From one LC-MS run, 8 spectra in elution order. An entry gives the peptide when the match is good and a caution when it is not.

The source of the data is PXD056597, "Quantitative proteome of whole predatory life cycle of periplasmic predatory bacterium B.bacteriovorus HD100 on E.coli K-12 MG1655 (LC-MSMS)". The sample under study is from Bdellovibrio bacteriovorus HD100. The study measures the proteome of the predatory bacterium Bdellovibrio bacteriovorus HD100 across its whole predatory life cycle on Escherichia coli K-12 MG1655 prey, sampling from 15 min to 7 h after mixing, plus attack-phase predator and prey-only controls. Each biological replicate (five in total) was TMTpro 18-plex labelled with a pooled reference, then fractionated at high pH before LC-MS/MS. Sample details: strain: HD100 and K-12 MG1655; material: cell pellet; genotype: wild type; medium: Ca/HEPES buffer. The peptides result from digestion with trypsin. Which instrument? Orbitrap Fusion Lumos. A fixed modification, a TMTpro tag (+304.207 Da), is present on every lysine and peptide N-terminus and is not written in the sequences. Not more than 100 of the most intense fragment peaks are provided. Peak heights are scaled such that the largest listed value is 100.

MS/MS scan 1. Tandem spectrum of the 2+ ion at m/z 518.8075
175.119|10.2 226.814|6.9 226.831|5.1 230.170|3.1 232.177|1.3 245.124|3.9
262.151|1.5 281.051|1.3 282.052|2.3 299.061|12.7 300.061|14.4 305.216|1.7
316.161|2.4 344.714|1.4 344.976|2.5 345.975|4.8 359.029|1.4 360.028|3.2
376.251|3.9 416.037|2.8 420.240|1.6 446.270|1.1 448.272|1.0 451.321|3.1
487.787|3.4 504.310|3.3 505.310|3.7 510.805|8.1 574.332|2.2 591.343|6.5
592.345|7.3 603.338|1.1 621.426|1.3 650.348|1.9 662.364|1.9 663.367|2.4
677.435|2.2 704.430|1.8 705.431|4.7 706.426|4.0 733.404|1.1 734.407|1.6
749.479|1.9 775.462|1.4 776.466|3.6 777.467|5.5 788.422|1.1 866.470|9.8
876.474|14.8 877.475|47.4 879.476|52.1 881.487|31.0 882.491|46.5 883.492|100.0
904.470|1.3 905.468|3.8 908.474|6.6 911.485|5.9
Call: AQSIASR
Chance of being right: 45%
Not ruled out: AQSLASR (confidence 45%)
Mass alone cannot separate the I and L versions.
Ions assigned for the leading candidate:
- y1, 175.119
- b3, 591.343
- y2-NH3, 245.124
- b1, 376.251
- b2, 504.310
- y3-NH3, 316.161
- b4, 704.430
- intact tag, 305.216
- y2, 262.151
- b5, 775.462
- y4, 446.270

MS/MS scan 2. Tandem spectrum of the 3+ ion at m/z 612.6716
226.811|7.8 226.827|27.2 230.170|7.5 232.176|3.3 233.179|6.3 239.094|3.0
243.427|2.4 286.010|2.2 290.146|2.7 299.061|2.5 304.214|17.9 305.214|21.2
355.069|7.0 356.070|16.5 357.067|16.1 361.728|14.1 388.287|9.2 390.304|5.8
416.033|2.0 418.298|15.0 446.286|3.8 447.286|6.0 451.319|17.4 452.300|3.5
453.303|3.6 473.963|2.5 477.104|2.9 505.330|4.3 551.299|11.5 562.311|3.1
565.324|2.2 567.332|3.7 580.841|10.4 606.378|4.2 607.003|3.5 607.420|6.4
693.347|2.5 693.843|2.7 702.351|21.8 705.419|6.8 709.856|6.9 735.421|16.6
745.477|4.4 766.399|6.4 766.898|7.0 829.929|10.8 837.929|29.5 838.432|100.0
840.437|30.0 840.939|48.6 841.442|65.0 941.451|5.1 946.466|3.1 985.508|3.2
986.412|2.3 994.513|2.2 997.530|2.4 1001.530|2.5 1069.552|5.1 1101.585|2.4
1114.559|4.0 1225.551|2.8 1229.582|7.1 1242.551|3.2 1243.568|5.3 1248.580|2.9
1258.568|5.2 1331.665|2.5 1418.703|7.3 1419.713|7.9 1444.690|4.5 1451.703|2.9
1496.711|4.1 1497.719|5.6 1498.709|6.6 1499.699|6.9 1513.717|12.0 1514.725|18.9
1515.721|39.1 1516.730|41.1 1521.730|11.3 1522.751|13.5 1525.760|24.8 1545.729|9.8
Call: LSTESYEDRK
Chance of being right: 99%
Ions assigned:
- intact tag, 305.214
- y2++, 304.214
- y1, 451.319
- b4, 735.421
- b1, 418.298
- y3++, 361.728
- y6++, 551.299
- y9 isotope, 1419.713
- y9, 1418.703
- b8, 1229.582
- y9++, 709.856
- y3-NH3, 705.419
- y2, 607.420
- a1, 390.304
- b2, 505.330
- b3, 606.378
- b7, 1114.559
- b6, 985.508
- b9++ isotope, 693.843
- b9++, 693.347
- y8, 1331.665
- y5-NH3, 997.530
- y6, 1101.585

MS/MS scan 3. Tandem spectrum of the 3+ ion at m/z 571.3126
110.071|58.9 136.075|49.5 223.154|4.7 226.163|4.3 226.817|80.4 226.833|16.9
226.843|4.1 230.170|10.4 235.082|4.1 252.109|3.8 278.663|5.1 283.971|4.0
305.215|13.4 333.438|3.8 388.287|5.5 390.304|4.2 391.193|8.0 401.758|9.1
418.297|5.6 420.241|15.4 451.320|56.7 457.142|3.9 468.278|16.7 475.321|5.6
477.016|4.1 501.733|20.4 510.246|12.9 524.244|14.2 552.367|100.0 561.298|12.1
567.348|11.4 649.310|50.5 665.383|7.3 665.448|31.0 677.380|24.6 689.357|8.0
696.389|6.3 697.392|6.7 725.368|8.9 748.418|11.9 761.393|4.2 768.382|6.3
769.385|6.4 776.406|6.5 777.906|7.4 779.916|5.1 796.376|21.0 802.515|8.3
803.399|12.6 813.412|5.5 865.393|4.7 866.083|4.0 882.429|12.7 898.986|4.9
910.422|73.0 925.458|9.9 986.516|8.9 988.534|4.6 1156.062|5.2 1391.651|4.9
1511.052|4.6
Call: DNDFNHLTK
Chance of being right: 99%
Ions assigned:
- y2, 552.367
- b5, 910.422
- immonium H, 110.071
- y1, 451.320
- b3, 649.310
- y3, 665.448
- b4, 796.376
- b1, 420.241
- b6++, 524.244
- intact tag, 305.215
- a5, 882.429
- y4++, 401.758
- y4, 802.515
- a4, 768.382
- y1++, 226.163
- internal NH, 252.109
Apparently also in the isolation window: IGSDAYNQGLSER, 3+, precursor 571.96. Ions: y3 391.193, b2 475.321, y5 561.298, b4 677.380, y6 689.357, b5 748.418, y7 803.399

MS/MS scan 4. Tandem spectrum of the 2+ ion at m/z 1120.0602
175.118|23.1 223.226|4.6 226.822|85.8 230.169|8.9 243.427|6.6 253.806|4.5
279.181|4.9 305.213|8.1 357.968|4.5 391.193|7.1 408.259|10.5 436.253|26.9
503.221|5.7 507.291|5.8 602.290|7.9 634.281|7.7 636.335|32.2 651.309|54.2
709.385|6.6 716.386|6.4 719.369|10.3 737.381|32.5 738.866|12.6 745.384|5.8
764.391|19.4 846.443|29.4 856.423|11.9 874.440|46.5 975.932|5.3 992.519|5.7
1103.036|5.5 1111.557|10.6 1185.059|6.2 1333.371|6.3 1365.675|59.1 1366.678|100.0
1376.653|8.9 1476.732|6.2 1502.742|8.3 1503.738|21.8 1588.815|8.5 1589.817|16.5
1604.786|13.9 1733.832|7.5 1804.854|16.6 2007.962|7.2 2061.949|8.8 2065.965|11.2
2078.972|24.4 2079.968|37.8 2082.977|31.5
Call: MAETHPYNQVIPYTDR
Chance of being right: 99%
Ions assigned:
- y11, 1365.675
- y5, 651.309
- b5, 874.440
- b4, 737.381
- b3, 636.335
- y7-NH3, 846.443
- b1, 436.253
- y1, 175.118
- y6, 764.391
- b5-H2O, 856.423
- precursor-NH3++, 1111.557
- a1, 408.259
- b4-H2O, 719.369
- b9, 1376.653
- b11, 1588.815
- y12, 1502.742
- intact tag, 305.213
- internal PYNQV, 602.290
- y5-NH3, 634.281
- y3, 391.193
- a4, 709.385
- b2, 507.291
- internal PYNQ, 503.221

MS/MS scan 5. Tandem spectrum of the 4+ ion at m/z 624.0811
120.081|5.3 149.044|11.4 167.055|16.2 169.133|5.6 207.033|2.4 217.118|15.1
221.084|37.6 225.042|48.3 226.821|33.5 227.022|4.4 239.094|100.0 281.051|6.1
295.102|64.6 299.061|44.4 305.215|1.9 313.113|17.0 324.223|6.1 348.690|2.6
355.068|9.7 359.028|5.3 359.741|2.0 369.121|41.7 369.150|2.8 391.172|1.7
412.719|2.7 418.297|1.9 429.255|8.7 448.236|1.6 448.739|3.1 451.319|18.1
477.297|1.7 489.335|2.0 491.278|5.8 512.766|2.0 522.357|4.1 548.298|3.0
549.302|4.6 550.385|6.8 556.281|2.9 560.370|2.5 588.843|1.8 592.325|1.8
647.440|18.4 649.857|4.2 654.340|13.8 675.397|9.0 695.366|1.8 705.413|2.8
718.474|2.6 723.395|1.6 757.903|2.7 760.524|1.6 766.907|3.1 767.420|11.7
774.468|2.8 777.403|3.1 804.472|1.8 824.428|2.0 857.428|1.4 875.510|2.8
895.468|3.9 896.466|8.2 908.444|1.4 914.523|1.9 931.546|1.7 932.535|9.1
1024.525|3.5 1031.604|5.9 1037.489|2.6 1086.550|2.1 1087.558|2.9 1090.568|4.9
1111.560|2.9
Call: ADYLEQSSTM(+15.99)ASEIPVK
Chance of being right: 90%
Ions assigned:
- y3, 647.440
- y1, 451.319
- b3, 654.340
- b4, 767.420
- b5, 896.466
- y2, 550.385
- y3++, 324.223
- b2, 491.278
- b6, 1024.525
- b7, 1111.560
- intact tag, 305.215
- y4, 760.524

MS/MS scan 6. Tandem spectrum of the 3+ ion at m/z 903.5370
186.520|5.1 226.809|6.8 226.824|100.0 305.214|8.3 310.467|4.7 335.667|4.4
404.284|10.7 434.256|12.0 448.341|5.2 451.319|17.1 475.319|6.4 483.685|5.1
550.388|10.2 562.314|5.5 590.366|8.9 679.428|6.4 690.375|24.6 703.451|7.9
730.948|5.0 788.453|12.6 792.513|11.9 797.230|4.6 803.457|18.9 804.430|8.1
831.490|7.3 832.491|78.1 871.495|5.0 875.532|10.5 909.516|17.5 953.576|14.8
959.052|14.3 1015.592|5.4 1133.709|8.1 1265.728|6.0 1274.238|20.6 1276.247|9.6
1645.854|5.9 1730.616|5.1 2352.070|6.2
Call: EQQIPKQDIEVIEVK
Chance of being right: 99%
Ions assigned:
- b3, 690.375
- b4, 803.457
- b10++, 909.516
- y1, 451.319
- y11++, 953.576
- b11++, 959.052
- b8++, 788.453
- b1, 434.256
- y4, 792.513
- y2, 550.388
- intact tag, 305.214
- y7, 1133.709
- y3, 679.428
- b2, 562.314
- b12++, 1015.592

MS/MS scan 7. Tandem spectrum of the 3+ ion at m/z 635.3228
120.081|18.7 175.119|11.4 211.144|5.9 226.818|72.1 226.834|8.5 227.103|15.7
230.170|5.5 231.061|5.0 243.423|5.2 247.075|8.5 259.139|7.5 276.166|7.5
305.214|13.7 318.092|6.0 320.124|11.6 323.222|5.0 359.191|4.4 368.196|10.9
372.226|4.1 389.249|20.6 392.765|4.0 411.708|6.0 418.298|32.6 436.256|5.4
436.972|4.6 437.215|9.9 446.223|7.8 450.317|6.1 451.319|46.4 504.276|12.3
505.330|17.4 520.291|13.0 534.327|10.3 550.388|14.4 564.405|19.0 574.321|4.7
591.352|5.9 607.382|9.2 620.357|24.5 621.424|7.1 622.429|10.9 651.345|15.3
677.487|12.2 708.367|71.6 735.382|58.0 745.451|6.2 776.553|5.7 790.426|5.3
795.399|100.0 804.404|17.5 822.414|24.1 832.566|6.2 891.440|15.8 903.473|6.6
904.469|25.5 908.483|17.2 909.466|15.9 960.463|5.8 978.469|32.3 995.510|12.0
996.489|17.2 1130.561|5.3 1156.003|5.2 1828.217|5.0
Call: LSDDSSSLSGFDLTR
Chance of being right: 99%
Ions assigned:
- y7, 795.399
- y6, 708.367
- b4, 735.382
- b1, 418.298
- b7-H2O, 978.469
- b3, 620.357
- b5, 822.414
- y3, 389.249
- immonium F, 120.081
- b5-H2O, 804.404
- b2, 505.330
- b7, 996.489
- y8, 908.483
- b6-H2O, 891.440
- y5, 651.345
- intact tag, 305.214
- y4, 504.276
- y9, 995.510
- internal GFD, 320.124
- y1, 175.119
- y2, 276.166
- y2-NH3, 259.139
- internal SDD, 318.092
- internal DD, 231.061
- y3-NH3, 372.226

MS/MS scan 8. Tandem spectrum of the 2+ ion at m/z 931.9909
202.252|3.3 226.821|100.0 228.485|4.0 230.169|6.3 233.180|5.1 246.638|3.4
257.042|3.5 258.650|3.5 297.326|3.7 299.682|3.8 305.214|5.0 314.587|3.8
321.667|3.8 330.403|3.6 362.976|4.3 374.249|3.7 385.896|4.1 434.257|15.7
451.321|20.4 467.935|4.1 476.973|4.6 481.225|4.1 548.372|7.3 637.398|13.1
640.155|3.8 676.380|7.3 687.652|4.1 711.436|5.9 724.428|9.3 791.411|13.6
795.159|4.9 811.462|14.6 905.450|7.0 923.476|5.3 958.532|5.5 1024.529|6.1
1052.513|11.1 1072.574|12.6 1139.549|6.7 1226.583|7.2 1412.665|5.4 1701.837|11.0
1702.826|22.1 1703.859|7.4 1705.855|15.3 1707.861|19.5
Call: ELEDNFSSWK
Chance of being right: 99%
Ions assigned:
- y1, 451.321
- b1, 434.257
- y4, 811.462
- b4, 791.411
- y2, 637.398
- y6, 1072.574
- b6, 1052.513
- y3, 724.428
- b3, 676.380
- b8, 1226.583
- b5, 905.450
- b7, 1139.549
- a6, 1024.529
- y5, 958.532
- b9, 1412.665
- precursor-NH3++, 923.476
- intact tag, 305.214